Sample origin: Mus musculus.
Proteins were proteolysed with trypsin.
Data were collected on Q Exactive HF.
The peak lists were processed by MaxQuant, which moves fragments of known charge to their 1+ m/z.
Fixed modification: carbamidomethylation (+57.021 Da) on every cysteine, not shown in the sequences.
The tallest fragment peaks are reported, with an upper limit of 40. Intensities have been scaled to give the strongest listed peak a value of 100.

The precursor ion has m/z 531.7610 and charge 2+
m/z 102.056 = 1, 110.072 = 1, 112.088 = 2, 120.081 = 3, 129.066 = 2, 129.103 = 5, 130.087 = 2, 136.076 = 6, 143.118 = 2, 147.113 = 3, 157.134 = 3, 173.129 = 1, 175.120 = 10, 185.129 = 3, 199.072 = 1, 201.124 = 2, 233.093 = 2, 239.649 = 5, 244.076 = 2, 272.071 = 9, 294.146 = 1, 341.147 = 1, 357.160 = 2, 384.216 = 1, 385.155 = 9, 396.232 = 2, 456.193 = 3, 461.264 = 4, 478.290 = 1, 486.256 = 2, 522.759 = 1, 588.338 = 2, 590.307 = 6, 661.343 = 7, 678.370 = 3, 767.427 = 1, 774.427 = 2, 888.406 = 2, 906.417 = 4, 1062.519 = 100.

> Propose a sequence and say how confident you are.
[-17.0265]-QCLAEFRR (0.99)

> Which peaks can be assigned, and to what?
102.056 is imm(E); 112.088 is imm(R-NH3); 120.081 is imm(F); 175.120 is y1+; 244.076 is a2+; 272.071 is b2+; 357.160 is a3+; 385.155 is b3+; 396.232 is y6++; 456.193 is b4+; 461.264 is y3-NH3+; 478.290 is y3+; 522.759 is prec-H2O++; 590.307 is y4-NH3+; 661.343 is y5-NH3+; 678.370 is y5+; 774.427 is y6-NH3+; 888.406 is b7+; 1062.519 is prec+